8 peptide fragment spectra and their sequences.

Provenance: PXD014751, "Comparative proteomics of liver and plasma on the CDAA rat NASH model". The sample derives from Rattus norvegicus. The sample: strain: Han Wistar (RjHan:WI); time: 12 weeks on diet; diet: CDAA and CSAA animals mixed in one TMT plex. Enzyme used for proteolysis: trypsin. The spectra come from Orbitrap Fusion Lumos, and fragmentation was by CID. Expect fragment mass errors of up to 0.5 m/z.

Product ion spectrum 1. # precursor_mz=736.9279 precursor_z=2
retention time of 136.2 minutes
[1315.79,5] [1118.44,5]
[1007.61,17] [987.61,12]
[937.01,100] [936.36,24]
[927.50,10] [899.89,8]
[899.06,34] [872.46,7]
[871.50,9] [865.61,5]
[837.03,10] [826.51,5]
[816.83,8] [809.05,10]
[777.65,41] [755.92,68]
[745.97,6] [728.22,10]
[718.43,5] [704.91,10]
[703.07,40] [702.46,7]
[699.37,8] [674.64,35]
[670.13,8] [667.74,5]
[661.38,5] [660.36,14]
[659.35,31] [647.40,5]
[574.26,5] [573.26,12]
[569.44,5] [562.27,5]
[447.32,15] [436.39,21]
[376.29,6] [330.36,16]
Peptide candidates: {"[TMT6plex]-NTYFASIAK[TMT6plex]": "high"}
Assignments:
[1315.79,5] [none] [1118.44,5] [none]
[1007.61,17] [none] [987.61,12] [none]
[937.01,100] [none] [936.36,24] [none]
[927.50,10] [none] [899.89,8] [none]
[899.06,34] [none] [872.46,7] [none]
[871.50,9] [none] [865.61,5] [y6]
[837.03,10] [none] [826.51,5] [b5]
[816.83,8] [none] [809.05,10] [none]
[777.65,41] [none] [755.92,68] [none]
[745.97,6] [none] [728.22,10] [p-18^2+]
[718.43,5] [y5] [704.91,10] [none]
[703.07,40] [none] [702.46,7] [none]
[699.37,8] [none] [674.64,35] [none]
[670.13,8] [none] [667.74,5] [none]
[661.38,5] [none] [660.36,14] [none]
[659.35,31] [none] [647.40,5] [y4]
[574.26,5] [none] [573.26,12] [none]
[569.44,5] [none] [562.27,5] [none]
[447.32,15] [y2] [436.39,21] [none]
[376.29,6] [y1] [330.36,16] [none]

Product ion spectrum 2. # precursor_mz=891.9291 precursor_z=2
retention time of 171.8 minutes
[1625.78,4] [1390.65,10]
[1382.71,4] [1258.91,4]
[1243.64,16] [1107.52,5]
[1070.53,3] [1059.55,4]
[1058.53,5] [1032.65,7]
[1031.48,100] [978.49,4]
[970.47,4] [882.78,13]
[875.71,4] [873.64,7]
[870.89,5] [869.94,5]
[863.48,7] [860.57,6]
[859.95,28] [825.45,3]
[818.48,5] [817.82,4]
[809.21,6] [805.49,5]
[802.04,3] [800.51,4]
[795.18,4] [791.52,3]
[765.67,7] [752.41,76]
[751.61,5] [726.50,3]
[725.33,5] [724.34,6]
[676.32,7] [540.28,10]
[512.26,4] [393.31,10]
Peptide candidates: {"[TMT6plex]-YFPDPEEFQPER": "very high"}
Assignments:
[1625.78,4] [none] [1390.65,10] [y11]
[1382.71,4] [b9] [1258.91,4] [none]
[1243.64,16] [y10] [1107.52,5] [b7]
[1070.53,3] [none] [1059.55,4] [none]
[1058.53,5] [none] [1032.65,7] [y8 iso1]
[1031.48,100] [y8] [978.49,4] [b6]
[970.47,4] [none] [882.78,13] [p-18^2+]
[875.71,4] [none] [873.64,7] [none]
[870.89,5] [none] [869.94,5] [none]
[863.48,7] [none] [860.57,6] [none]
[859.95,28] [none] [825.45,3] [none]
[818.48,5] [none] [817.82,4] [none]
[809.21,6] [none] [805.49,5] [y6]
[802.04,3] [none] [800.51,4] [none]
[795.18,4] [none] [791.52,3] [none]
[765.67,7] [none] [752.41,76] [b4]
[751.61,5] [none] [726.50,3] [none]
[725.33,5] [none] [724.34,6] [a4]
[676.32,7] [y5] [540.28,10] [b2]
[512.26,4] [none] [393.31,10] [b1]

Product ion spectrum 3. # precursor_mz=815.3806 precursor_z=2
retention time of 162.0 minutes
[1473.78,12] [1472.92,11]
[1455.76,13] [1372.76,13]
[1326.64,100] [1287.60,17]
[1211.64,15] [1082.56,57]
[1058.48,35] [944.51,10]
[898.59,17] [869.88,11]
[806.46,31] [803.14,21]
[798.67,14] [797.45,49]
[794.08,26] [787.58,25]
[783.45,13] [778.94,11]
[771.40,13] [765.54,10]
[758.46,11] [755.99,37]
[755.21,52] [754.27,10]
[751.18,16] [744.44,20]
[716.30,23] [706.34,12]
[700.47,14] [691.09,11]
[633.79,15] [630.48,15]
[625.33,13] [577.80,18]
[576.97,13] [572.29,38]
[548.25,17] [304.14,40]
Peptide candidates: {"[TMT6plex]-LGGDFFTDEDER": "very high"}
Assignments:
[1473.78,12] [none] [1472.92,11] [none]
[1455.76,13] [b11] [1372.76,13] [none]
[1326.64,100] [b10] [1287.60,17] [y11]
[1211.64,15] [b9] [1082.56,57] [b8]
[1058.48,35] [y8] [944.51,10] [none]
[898.59,17] [none] [869.88,11] [none]
[806.46,31] [p-18^2+] [803.14,21] [none]
[798.67,14] [none] [797.45,49] [none]
[794.08,26] [none] [787.58,25] [none]
[783.45,13] [none] [778.94,11] [none]
[771.40,13] [none] [765.54,10] [none]
[758.46,11] [none] [755.99,37] [none]
[755.21,52] [none] [754.27,10] [none]
[751.18,16] [none] [744.44,20] [none]
[716.30,23] [none] [706.34,12] [none]
[700.47,14] [none] [691.09,11] [none]
[633.79,15] [none] [630.48,15] [none]
[625.33,13] [none] [577.80,18] [none]
[576.97,13] [none] [572.29,38] [b4]
[548.25,17] [y4] [304.14,40] [y2]

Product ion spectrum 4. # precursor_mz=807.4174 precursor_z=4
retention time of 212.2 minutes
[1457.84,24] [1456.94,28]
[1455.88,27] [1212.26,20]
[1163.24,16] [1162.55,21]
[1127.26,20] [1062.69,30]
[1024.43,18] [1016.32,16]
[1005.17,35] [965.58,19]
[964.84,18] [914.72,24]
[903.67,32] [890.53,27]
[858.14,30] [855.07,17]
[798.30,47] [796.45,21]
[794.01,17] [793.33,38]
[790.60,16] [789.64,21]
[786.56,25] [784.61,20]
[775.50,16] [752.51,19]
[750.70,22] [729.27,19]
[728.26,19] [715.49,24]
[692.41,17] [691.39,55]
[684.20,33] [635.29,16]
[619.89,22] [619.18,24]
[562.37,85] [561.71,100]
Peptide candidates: {"[TMT6plex]-SFNLIVAEDGTAAVHFEHSWGDGVAVLR": "high"}
Assignments:
[1457.84,24] [none] [1456.94,28] [none]
[1455.88,27] [y27^2+ or y13-17] [1212.26,20] [y23^2+ or b20-18^2+]
[1163.24,16] [none] [1162.55,21] [y22^2+]
[1127.26,20] [y21^2+] [1062.69,30] [y20^2+]
[1024.43,18] [none] [1016.32,16] [b17^2+]
[1005.17,35] [y19^2+] [965.58,19] [none]
[964.84,18] [none] [914.72,24] [none]
[903.67,32] [b6] [890.53,27] [y16^2+]
[858.14,30] [none] [855.07,17] [y15^2+]
[798.30,47] [none] [796.45,21] [none]
[794.01,17] [none] [793.33,38] [none]
[790.60,16] [none] [789.64,21] [none]
[786.56,25] [y8] [784.61,20] [none]
[775.50,16] [none] [752.51,19] [none]
[750.70,22] [none] [729.27,19] [none]
[728.26,19] [none] [715.49,24] [none]
[692.41,17] [b4 iso1] [691.39,55] [b4]
[684.20,33] [none] [635.29,16] [none]
[619.89,22] [none] [619.18,24] [none]
[562.37,85] [none] [561.71,100] [none]

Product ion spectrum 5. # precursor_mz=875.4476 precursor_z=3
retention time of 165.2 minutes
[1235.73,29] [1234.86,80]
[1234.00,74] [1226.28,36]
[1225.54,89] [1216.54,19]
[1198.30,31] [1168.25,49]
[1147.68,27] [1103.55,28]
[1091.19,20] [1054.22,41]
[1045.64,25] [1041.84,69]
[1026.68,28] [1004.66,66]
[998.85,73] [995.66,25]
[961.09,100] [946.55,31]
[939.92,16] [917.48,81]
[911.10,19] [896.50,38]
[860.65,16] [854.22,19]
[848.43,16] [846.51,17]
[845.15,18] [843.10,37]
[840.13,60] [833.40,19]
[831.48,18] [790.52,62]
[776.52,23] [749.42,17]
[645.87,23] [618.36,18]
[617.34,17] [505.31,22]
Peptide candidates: {"[TMT6plex]-TLEC[Carbamidomethyl]AK[TMT6plex]EC[Carbamidomethyl]EVLSEVVEDR": "very high"}
Assignments:
[1235.73,29] [none] [1234.86,80] [none]
[1234.00,74] [none] [1226.28,36] [none]
[1225.54,89] [b17^2+] [1216.54,19] [b17-18^2+]
[1198.30,31] [none] [1168.25,49] [b16^2+]
[1147.68,27] [y17^2+] [1103.55,28] [b15^2+]
[1091.19,20] [y16^2+] [1054.22,41] [b14^2+]
[1045.64,25] [y9] [1041.84,69] [none]
[1026.68,28] [y15^2+] [1004.66,66] [b13^2+]
[998.85,73] [none] [995.66,25] [b13-18^2+]
[961.09,100] [none] [946.55,31] [y8 or y14^2+]
[939.92,16] [b12^2+] [917.48,81] [none]
[911.10,19] [y13^2+] [896.50,38] [b11^2+]
[860.65,16] [none] [854.22,19] [none]
[848.43,16] [none] [846.51,17] [none]
[845.15,18] [none] [843.10,37] [none]
[840.13,60] [b10^2+] [833.40,19] [y7]
[831.48,18] [none] [790.52,62] [b9^2+]
[776.52,23] [a5] [749.42,17] [none]
[645.87,23] [b7^2+] [618.36,18] [none]
[617.34,17] [y5] [505.31,22] [none]

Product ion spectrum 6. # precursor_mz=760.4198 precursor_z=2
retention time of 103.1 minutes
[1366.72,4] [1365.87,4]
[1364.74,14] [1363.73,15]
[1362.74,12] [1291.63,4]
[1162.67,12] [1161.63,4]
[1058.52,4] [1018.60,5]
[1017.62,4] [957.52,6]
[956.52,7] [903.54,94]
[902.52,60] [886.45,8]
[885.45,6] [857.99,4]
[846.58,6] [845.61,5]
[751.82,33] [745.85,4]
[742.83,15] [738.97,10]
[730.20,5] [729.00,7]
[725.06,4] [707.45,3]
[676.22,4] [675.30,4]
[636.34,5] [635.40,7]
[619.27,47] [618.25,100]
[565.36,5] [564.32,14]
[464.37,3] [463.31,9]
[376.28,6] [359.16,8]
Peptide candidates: {"[TMT6plex]-EGSDGPLATSK[TMT6plex]": "very high"}
Assignments:
[1366.72,4] [none] [1365.87,4] [none]
[1364.74,14] [none] [1363.73,15] [none]
[1362.74,12] [none] [1291.63,4] [none]
[1162.67,12] [none] [1161.63,4] [y10]
[1058.52,4] [none] [1018.60,5] [none]
[1017.62,4] [y8] [957.52,6] [none]
[956.52,7] [b8] [903.54,94] [none]
[902.52,60] [y7] [886.45,8] [none]
[885.45,6] [b7] [857.99,4] [none]
[846.58,6] [none] [845.61,5] [y6]
[751.82,33] [p-18^2+] [745.85,4] [none]
[742.83,15] [none] [738.97,10] [none]
[730.20,5] [none] [729.00,7] [none]
[725.06,4] [none] [707.45,3] [none]
[676.22,4] [none] [675.30,4] [b5]
[636.34,5] [none] [635.40,7] [y4]
[619.27,47] [b4 iso1] [618.25,100] [b4]
[565.36,5] [y3 iso1] [564.32,14] [y3]
[464.37,3] [y2 iso1] [463.31,9] [y2]
[376.28,6] [y1] [359.16,8] [none]

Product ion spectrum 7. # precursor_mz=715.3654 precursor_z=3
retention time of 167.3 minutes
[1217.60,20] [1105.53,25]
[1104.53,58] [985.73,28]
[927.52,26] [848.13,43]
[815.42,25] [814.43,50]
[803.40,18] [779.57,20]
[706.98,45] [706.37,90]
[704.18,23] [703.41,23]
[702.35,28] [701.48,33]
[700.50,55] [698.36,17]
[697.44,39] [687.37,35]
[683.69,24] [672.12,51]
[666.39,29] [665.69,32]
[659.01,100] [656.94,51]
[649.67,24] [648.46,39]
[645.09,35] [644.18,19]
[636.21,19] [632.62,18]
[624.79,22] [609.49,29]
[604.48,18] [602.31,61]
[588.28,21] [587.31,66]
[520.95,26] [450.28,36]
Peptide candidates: {"[TMT6plex]-VDEETGEDLLNIHFQR": "very high"}
Assignments:
[1217.60,20] [b9] [1105.53,25] [b8 iso1]
[1104.53,58] [b8] [985.73,28] [b15^2+]
[927.52,26] [y7] [848.13,43] [b13^2+]
[815.42,25] [y6 iso1] [814.43,50] [y6]
[803.40,18] [b5] [779.57,20] [b12^2+]
[706.98,45] [none] [706.37,90] [none]
[704.18,23] [none] [703.41,23] [none]
[702.35,28] [none] [701.48,33] [none]
[700.50,55] [y5] [698.36,17] [none]
[697.44,39] [none] [687.37,35] [none]
[683.69,24] [none] [672.12,51] [none]
[666.39,29] [none] [665.69,32] [b10^2+]
[659.01,100] [none] [656.94,51] [b10-18^2+]
[649.67,24] [none] [648.46,39] [none]
[645.09,35] [none] [644.18,19] [none]
[636.21,19] [none] [632.62,18] [none]
[624.79,22] [none] [609.49,29] [b9^2+]
[604.48,18] [none] [602.31,61] [none]
[588.28,21] [y4 iso1] [587.31,66] [y4]
[520.95,26] [y8^2+] [450.28,36] [y3]

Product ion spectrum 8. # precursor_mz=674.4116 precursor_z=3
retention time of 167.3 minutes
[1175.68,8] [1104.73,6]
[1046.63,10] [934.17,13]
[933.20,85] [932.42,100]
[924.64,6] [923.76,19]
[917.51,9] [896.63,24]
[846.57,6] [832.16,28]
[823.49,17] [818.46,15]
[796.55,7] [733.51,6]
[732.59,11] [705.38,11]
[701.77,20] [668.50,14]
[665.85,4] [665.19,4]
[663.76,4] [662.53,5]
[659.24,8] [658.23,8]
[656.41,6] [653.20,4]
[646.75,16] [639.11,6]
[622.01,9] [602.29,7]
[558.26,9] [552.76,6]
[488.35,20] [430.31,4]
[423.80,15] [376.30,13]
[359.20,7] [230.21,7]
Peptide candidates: {"[TMT6plex]-EAQFLVEELK[TMT6plex]K[TMT6plex]": "very high"}
Assignments:
[1175.68,8] [b8] [1104.73,6] [y5]
[1046.63,10] [b7] [934.17,13] [none]
[933.20,85] [none] [932.42,100] [none]
[924.64,6] [none] [923.76,19] [none]
[917.51,9] [b6] [896.63,24] [none]
[846.57,6] [y3] [832.16,28] [y10^2+]
[823.49,17] [none] [818.46,15] [b5]
[796.55,7] [y9^2+] [733.51,6] [none]
[732.59,11] [y8^2+] [705.38,11] [b4]
[701.77,20] [none] [668.50,14] [p-18^3+]
[665.85,4] [none] [665.19,4] [none]
[663.76,4] [none] [662.53,5] [none]
[659.24,8] [y7^2+] [658.23,8] [none]
[656.41,6] [none] [653.20,4] [none]
[646.75,16] [none] [639.11,6] [none]
[622.01,9] [none] [602.29,7] [y6^2+]
[558.26,9] [b3] [552.76,6] [y5^2+]
[488.35,20] [y4^2+] [430.31,4] [b2]
[423.80,15] [y3^2+] [376.30,13] [y1]
[359.20,7] [b1] [230.21,7] [none]